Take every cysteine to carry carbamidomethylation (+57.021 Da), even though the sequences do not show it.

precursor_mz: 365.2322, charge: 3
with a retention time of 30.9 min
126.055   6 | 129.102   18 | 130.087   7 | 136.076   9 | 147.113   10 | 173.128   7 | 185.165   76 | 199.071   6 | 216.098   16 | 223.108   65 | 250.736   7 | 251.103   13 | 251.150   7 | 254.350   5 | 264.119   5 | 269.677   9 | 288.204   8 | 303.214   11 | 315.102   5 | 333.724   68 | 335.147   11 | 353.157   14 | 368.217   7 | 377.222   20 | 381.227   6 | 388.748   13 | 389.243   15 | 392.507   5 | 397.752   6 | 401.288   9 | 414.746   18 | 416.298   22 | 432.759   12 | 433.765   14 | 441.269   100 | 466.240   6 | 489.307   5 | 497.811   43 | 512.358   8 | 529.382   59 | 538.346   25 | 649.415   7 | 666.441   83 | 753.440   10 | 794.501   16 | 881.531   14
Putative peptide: VISQHLLRK, probability 99%
Formula: C49H88N16O12
Mass error: -1.8 ppm
Bond coverage: 8 of 8
Neutral mass: 1092.675 Da
Peaks accounted for:
m/z 129.10: y1-18
m/z 130.09: y1-17
m/z 147.11: y1
m/z 185.17: a2
m/z 216.10: internal-SQ
m/z 251.15: internal-HL
m/z 303.21: y2
m/z 333.72: y5^2
m/z 335.15: internal-SQH-18
m/z 353.16: internal-SQH
m/z 389.24: y6-17^2
m/z 397.75: y6^2
m/z 416.30: y3
m/z 432.76: y7-17^2
m/z 441.27: y7^2
m/z 466.24: internal-ISQH
m/z 497.81: y8^2
m/z 512.36: y4-17
m/z 529.38: y4
m/z 649.42: y5-17
m/z 666.44: y5
m/z 794.50: y6
m/z 881.53: y7

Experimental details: Sample organism: Trichoplusia ni. Conditions of this sample: strain: High Five cells; material: purified recombinant human UBR4/KCMF1/CALM1 complex with copurified insect proteins; extract: HisTrap affinity and size-exclusion purification. The proteins were cleaved with trypsin. The spectra come from Orbitrap Exploris 480, and fragmentation was by HCD.